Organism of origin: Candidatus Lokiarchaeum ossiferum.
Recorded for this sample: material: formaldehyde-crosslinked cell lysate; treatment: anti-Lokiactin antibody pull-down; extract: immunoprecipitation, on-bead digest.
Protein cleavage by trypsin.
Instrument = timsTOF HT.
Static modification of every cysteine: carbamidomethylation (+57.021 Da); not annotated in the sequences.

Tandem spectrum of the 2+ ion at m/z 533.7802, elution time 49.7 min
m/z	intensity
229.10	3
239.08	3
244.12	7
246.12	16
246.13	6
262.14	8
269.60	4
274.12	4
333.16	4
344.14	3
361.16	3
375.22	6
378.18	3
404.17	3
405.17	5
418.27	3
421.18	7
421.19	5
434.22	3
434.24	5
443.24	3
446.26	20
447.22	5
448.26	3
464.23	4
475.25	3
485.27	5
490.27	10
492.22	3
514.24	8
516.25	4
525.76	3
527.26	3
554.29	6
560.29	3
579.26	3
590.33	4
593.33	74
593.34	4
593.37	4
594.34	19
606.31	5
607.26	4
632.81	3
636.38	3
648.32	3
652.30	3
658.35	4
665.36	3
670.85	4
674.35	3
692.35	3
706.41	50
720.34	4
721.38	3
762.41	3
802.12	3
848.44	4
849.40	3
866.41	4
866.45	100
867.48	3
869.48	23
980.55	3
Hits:
* SLCIFALDK (prob. 99%)
Modified residues: only the fixed ones
Elemental formula: C48H79N11O14S
Mass error: -6.6 ppm
Bond coverage: 7 of 8
From protein: ATP-binding protein (NEF87_004730, A0ABY6HY34)
Protein's organism: Candidatus Lokiarchaeum
Order not shown by the fragments: D8-K9
Fragment annotation: 262.14 y2; 333.16 a3; 361.16 b3; 375.22 y3; 421.19 internal-CIF; 446.26 y4; 447.22 internal-FALD; 490.27 y8²⁺; 593.33 y5; 692.35 b6; 706.41 y6; 848.44 y7-H2O; 866.45 y7